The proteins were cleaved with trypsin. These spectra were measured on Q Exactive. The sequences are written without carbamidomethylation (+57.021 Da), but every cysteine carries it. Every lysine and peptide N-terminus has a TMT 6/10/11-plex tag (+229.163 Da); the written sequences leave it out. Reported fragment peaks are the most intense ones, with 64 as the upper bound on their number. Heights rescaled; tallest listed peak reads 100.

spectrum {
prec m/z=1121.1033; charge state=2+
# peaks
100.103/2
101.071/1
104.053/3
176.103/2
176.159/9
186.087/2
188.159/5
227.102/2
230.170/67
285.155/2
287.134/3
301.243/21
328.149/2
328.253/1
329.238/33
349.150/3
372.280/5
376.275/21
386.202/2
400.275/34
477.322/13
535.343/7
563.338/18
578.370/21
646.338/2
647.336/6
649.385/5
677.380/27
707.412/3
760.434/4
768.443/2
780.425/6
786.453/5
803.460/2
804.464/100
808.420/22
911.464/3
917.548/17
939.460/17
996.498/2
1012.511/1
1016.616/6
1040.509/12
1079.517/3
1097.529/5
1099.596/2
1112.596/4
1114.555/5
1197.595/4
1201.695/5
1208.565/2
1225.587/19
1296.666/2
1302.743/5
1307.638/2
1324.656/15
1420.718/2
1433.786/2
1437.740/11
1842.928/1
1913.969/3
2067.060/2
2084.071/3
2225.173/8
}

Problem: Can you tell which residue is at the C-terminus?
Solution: K, that is, lysine.

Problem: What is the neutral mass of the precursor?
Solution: The m/z less the proton mass (1.00728), all multiplied by 2, is 2240.192 Da.

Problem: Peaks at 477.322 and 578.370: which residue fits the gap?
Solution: The two peaks differ by 101.048; this matches threonine (T), residue mass 101.048.

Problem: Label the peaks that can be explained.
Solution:
m/z 376.275: y1
m/z 477.322: y2
m/z 578.370: y3
m/z 707.412: y4
m/z 804.464: y5
m/z 917.548: y6
m/z 1016.616: y7
m/z 1201.695: y9
m/z 1302.743: y10
m/z 1433.786: y11
m/z 329.238: b1
m/z 400.275: b2
m/z 563.338: b3
m/z 677.380: b4
m/z 808.420: b5
m/z 939.460: b6
m/z 1040.509: b7
m/z 1097.529: b8
m/z 1225.587: b9
m/z 1324.656: b10
m/z 1437.740: b11
m/z 786.453: y5-H2O
m/z 1079.517: b8-H2O
m/z 1208.565: b9-NH3
m/z 1307.638: b10-NH3
m/z 1420.718: b11-NH3
m/z 301.243: a1
m/z 372.280: a2
m/z 535.343: a3
m/z 649.385: a4
m/z 780.425: a5
m/z 911.464: a6
m/z 1012.511: a7
m/z 1197.595: a9
m/z 1296.666: a10
m/z 1112.596: precursor-NH3^2
m/z 186.087: internal-GQ
m/z 227.102: internal-PE
m/z 285.155: internal-GQV
m/z 287.134: internal-TGQ
m/z 328.149: internal-PET
m/z 349.150: internal-AYN
m/z 386.202: internal-TGQV
m/z 101.071: imm(Q)
m/z 104.053: imm(M)
m/z 230.170: tag ion

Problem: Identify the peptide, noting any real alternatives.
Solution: VAYNMMTGQVIPETTK [high, 99%]

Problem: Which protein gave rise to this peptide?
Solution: DOMON domain-containing protein (NEMVEDRAFT_v1g233332, A7SL35), residues 157 to 172.

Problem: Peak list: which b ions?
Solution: b1, b2, b3, b4, b5, b6, b7, b8, b9, b10 and b11.

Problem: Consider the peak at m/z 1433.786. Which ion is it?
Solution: The peak at m/z 1433.786 belongs to y11, i.e. the last 11 residues (MTGQVIPETTK), charge 1+.

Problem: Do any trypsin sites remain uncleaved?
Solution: Zero missed sites.